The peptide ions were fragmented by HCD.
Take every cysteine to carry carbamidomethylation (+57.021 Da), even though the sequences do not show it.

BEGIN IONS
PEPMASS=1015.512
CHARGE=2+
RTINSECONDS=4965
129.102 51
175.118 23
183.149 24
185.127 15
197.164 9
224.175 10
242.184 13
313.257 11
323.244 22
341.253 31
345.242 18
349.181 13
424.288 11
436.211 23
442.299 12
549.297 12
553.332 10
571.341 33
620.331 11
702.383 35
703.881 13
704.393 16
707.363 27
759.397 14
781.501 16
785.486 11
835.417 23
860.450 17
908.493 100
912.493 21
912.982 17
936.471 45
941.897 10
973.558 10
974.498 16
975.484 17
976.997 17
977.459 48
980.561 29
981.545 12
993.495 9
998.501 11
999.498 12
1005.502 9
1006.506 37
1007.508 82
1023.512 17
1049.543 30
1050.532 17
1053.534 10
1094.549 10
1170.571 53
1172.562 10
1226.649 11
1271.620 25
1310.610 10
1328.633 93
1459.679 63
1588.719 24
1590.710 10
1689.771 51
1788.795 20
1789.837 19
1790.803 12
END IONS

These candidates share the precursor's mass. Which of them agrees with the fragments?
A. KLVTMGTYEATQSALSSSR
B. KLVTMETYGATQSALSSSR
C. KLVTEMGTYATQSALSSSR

C

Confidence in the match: secure
Explained peaks: 175.118 y1 | 185.127 int. AL | 224.175 b2-H2O | 242.184 b2 | 313.257 a3 | 323.244 b3-H2O | 341.253 b3 | 349.181 y3 | 424.288 b4-H2O | 436.211 y4 | 442.299 b4 | 549.297 y5 | 553.332 b5-H2O | 571.341 b5 | 620.331 y6 | 702.383 b6 | 707.363 y7 | 759.397 b7 | 835.417 y8 | 860.450 b8 | 936.471 y9 | 1005.502 b9-H2O | 1006.506 precursor-H2O++ | 1007.508 y10 | 1023.512 b9 | 1094.549 b10 | 1170.571 y11 | 1271.620 y12 | 1310.610 y13-H2O | 1328.633 y13 | 1459.679 y14 | 1588.719 y15 | 1689.771 y16